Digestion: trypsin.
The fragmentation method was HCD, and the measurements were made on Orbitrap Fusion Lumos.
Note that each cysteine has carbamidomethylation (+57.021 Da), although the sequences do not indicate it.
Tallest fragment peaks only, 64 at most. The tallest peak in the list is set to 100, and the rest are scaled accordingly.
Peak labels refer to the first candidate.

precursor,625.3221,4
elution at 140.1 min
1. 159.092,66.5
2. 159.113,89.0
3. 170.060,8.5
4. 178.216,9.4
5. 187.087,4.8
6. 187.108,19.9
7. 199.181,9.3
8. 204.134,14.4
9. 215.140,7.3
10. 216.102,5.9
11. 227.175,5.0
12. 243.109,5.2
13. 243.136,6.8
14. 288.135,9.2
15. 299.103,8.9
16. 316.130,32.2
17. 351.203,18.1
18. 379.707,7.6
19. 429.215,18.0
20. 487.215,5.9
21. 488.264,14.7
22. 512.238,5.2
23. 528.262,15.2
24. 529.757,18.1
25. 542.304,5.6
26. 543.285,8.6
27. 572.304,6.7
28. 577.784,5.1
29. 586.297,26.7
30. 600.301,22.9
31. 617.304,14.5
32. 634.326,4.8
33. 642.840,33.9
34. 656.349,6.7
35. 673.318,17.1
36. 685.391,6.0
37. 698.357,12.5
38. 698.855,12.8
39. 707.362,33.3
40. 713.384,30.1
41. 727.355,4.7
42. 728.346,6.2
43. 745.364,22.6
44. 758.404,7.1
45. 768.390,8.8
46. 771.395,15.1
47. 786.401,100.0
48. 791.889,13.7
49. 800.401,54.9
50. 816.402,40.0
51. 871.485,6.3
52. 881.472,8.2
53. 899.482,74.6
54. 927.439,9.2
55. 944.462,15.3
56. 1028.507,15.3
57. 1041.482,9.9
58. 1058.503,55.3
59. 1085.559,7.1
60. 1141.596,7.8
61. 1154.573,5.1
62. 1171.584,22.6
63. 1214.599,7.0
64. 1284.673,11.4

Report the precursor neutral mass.
Result 2497.259 Da; calc: (m/z − 1.00728) × 4.

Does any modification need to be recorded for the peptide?
No modifications to list.

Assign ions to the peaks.
imm(W) (159.09); a2 (159.11); b2 (187.11); int LI-CO (199.18); y2 (204.13); int EL-CO (215.14); int LI (227.18); int NQ (243.11); int EL (243.14); int WE-CO (288.14); int WE (316.13); y3 (351.20); int IWE (429.22); y4 (488.26); y9++ (529.76); b10++ (543.29); y10-NH3++ (577.78); y10++ (586.30); y5 (617.30); y11-NH3++ (634.33); y11++ (642.84); b7 (673.32); y12-H2O++ (698.36); y12-H2O++ M+1 (698.86); y12++ (707.36); y6-H2O (727.36); y6 (745.36); a8 (758.40); b8-H2O (768.39); y20+++ (771.40); b8 (786.40); y13-NH3++ (791.89); y13++ (800.40); y7 (816.40); a9 (871.49); b9-H2O (881.47); b9 (899.48); y8-NH3 (927.44); y8 (944.46); y9-NH3 (1041.48); y9 (1058.50); b10 (1085.56); y10 (1171.58); b11 (1214.60); y11 (1284.67)

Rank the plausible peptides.
SVGGKEDLIWELLNQAQEHFGK
Match probability: 99%

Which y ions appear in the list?
y2, y3, y4, y5, y6, y7, y8, y9, y10, y11, y12, y13 and y20.